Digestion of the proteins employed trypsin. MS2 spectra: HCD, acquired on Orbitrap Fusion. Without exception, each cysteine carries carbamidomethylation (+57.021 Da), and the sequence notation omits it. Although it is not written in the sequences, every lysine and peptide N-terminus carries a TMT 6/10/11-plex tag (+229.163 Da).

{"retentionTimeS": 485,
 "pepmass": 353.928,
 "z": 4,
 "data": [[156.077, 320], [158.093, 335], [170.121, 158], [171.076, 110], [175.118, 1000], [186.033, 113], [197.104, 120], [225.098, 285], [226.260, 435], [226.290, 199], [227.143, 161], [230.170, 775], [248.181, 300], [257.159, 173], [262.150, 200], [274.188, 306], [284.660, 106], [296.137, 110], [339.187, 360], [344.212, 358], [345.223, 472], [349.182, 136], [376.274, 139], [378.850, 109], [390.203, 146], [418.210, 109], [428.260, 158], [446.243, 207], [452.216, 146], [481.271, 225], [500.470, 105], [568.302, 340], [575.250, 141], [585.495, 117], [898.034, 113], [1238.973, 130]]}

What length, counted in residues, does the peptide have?
Length: 10 residues.

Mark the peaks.
175.118  y1
230.170  tag ion
345.223  y3
344.212  b1
568.302  b3
158.093  y1-NH3
274.188  y2
481.271  b2
257.159  y2-NH3
428.260  y4-CH4SO
452.216  b6-H2O 2+

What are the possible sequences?
NHSHESM[+15.9949]AVR - 99%